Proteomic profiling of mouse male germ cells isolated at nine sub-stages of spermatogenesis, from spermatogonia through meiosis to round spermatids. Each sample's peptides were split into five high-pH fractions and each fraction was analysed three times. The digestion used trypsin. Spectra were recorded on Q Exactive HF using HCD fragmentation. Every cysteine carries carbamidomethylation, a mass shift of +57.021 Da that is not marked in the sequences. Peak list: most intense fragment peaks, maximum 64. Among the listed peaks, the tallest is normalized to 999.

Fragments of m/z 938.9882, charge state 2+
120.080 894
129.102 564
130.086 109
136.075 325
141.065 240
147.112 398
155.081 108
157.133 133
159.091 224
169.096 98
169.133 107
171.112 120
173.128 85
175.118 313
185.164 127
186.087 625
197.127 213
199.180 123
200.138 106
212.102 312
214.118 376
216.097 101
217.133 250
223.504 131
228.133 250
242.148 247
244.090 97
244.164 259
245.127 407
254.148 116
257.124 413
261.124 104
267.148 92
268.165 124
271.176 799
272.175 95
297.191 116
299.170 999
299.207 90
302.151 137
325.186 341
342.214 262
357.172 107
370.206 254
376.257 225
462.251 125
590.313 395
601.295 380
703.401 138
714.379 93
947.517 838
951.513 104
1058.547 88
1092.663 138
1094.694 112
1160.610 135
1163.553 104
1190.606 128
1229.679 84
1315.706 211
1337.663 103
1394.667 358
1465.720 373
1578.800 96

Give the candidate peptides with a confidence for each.
GGAIIAGFNEPFIQDISK
Certainty: 0.99
Also possible: none

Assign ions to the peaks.
147.112,y1
462.251,y4
590.313,y5
703.401,y6
947.517,y8
1190.606,y10
1337.663,y11
1465.720,y13
1578.800,y14
186.087,b3
299.170,b4
129.102,y1-18
130.086,y1-17
1058.547,y9-18
271.176,a4
242.148,internal GAI
601.295,internal PFIQD
714.379,internal PFIQDI
120.080,imm(F)

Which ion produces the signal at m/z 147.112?
The peak at m/z 147.112 belongs to y1, i.e. the last residue (K), charge 1+.

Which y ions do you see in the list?
y1, y4, y5, y6, y8, y10, y11, y13 and y14.

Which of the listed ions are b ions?
b3 and b4.

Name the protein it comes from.
O-phosphoseryl-tRNA(Sec) selenium transferase (Sepsecs, Q6P6M7), residues 291 to 308.